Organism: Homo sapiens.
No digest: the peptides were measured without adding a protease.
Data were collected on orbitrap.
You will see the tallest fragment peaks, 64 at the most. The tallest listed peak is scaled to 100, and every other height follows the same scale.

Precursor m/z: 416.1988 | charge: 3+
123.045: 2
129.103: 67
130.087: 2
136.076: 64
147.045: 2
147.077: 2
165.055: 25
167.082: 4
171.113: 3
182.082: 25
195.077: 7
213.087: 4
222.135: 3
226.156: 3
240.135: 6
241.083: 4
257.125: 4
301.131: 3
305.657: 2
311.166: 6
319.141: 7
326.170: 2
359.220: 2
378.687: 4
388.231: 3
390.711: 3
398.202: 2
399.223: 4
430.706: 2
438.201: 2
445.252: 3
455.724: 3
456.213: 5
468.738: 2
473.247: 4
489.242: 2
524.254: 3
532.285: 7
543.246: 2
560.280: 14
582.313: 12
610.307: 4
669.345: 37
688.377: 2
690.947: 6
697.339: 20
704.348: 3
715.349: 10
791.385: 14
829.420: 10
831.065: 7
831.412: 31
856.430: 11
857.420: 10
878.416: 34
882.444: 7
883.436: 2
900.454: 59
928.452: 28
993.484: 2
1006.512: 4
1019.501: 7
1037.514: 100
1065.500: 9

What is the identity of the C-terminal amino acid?
The residue is tyrosine (Y).

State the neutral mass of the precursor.
1245.575 Da, obtained as 3 × (m/z − 1.00728).

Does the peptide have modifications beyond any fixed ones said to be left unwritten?
Yes. Present: cyclisation to pyroglutamate on the N-terminus.

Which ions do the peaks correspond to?
y1 = 182.082, y2 = 319.141, y6 = 704.348, y7 = 791.385, y8 = 878.416, y9 = 1006.512, b2 = 241.083, b4 = 456.213, b5 = 543.246, b7++ = 378.687, b8 = 857.420, b9 = 928.452, b10 = 1065.500, y2-H2O = 301.131, y8-H2O++ = 430.706, b4-H2O = 438.201, b9-H2O++ = 455.724, b10-H2O++ = 524.254, a2 = 213.087, a8 = 829.420, a9 = 900.454, a10 = 1037.514, Imm-Y = 136.076

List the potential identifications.
[-17.0265]-QEKSSGRTAHY
Est. probability: 99%

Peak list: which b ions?
b2, b4, b5, b7, b8, b9 and b10.

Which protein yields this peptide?
F-actin-capping protein subunit beta (CAPZB, P47756), residues 157 to 167.

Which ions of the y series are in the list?
y1, y2, y6, y7, y8 and y9.